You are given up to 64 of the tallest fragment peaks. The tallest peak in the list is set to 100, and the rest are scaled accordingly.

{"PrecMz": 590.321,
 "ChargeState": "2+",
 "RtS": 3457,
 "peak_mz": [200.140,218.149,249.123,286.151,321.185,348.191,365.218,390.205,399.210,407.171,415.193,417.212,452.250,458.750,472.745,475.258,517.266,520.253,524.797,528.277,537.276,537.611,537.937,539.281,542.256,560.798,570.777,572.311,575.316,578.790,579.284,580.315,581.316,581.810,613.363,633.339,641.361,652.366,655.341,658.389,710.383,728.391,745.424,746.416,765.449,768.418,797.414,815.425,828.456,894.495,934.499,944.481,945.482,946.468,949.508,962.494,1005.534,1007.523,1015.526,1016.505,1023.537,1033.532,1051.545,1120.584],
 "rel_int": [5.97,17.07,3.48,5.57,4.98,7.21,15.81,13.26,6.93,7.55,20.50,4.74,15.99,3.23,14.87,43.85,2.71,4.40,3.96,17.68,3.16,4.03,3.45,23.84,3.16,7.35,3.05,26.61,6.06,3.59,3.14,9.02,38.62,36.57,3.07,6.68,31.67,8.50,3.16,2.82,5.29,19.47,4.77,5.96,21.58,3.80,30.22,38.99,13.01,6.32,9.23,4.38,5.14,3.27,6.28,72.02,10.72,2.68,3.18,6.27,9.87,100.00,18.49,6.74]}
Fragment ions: 218.149 -> y2 +AK, 365.218 -> y3 +F, 452.250 -> y4 +S, 539.281 -> y5 +S, 652.366 -> y6 +L, 765.449 -> y7 +I, 894.495 -> y8 +E, 1023.537 -> y9 +E, 286.151 -> b2 +RE, 415.193 -> b3 +E, 528.277 -> b4 +I, 641.361 -> b5 +L, 321.185 -> b5²⁺, 728.391 -> b6 +S, 815.425 -> b7 +S, 962.494 -> b8 +F, 1033.532 -> b9 +A, 517.266 -> b9²⁺, 200.140 -> y2-H2O, 348.191 -> y3-NH3, 710.383 -> b6-H2O, 797.414 -> b7-H2O, 399.210 -> b7-H2O²⁺, 944.481 -> b8-H2O, 472.745 -> b8-H2O²⁺, 1015.526 -> b9-H2O, 1016.505 -> b9-NH3, 613.363 -> a5, 934.499 -> a8, 1005.534 -> a9, 581.316 -> prec-H2O²⁺, 581.810 -> prec-NH3²⁺, 945.482 -> b8-H2O iso1
Peptide candidates:
- REEILSSFAK (99%)
Mods: none; Molecular formula: C52H86N14O17; Cleavages seen: 9 of 9

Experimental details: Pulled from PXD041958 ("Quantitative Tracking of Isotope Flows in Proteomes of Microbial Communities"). Experimental condition: organism: acid mine drainage microbial community; material: biofilm; time: time point 0; setting: laboratory bioreactor, 40 °C, aerobic. Cleavage enzyme: trypsin. Setup: LTQ Orbitrap Velos, CID.